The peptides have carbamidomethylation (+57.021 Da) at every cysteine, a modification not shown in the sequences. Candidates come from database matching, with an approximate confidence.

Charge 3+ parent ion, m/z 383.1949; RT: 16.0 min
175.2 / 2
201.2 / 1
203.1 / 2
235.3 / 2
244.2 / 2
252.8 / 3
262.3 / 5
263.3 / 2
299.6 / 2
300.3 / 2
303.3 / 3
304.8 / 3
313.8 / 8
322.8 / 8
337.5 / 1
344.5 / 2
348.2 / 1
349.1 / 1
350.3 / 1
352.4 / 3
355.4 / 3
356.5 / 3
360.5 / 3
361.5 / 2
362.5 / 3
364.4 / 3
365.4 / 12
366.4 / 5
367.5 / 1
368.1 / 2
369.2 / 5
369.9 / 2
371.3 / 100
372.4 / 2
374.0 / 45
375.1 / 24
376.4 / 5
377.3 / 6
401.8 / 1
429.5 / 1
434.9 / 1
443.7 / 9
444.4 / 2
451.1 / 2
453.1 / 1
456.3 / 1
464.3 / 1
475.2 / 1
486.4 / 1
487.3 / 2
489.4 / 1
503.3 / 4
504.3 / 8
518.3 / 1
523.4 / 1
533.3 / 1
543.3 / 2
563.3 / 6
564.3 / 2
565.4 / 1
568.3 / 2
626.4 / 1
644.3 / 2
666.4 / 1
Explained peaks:
- 262.3: y2
- 504.3: y4
- 303.3: y5^2+
- 644.3: b6
- 322.8: b6^2+
- 313.8: b6-H2O^2+
- 443.7: b8^2+ or y8-H2O^2+
Top hit: SRPDSTELSR
Posterior probability: 0.99
PTMs: none
Chemical formula: C45H78N16O19
Explained intensity: 13%
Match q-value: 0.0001
Precursor neutral mass: 1146.563 Da
Residues whose order the peaks leave open: S1-S5, E7-L8, S9-R10

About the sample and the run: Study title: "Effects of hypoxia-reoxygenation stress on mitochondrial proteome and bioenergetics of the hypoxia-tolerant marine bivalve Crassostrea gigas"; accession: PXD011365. This one is from Magallana gigas. The protease used was trypsin. Precursor fragmentation: CID. Fragment masses are of low resolution, good to about 0.5 m/z.